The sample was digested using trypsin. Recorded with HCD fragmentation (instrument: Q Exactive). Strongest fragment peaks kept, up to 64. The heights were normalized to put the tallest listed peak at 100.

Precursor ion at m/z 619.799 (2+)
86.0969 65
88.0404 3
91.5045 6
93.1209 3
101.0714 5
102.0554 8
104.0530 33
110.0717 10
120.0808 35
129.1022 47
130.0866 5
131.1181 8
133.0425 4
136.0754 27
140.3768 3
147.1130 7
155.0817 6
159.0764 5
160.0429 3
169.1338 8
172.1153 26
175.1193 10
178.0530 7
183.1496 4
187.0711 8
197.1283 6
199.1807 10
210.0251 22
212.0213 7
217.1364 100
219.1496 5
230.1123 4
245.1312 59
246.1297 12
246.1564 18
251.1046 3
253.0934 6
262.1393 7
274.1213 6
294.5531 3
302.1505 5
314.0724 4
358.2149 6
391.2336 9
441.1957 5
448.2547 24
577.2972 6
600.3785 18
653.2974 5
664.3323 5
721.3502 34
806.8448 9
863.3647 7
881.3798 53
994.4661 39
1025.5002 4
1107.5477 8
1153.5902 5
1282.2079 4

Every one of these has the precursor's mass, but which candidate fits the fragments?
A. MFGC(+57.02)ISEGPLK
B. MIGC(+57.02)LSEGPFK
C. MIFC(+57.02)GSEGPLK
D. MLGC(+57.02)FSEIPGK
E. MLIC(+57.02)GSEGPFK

The answer is E.

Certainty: 99%
Fragment ions: 86.10 is imm. L/I, 102.06 is imm. E, 104.05 is imm. M, 120.08 is imm. F, 129.10 is y1-H2O, 130.09 is y1-NH3, 133.04 is imm. C(cam), 147.11 is y1, 155.08 is internal-GP, 159.08 is internal-EG-CO, 187.07 is internal-EG, 217.14 is a2, 245.13 is b2, 274.12 is internal-IC(+57.02), 302.15 is internal-GPF, 358.21 is b3, 391.23 is y3, 441.20 is y8²⁺, 448.25 is y4, 577.30 is y5, 664.33 is y6, 721.35 is y7, 863.36 is y8-H2O, 881.38 is y8, 994.47 is y9, 1107.55 is y10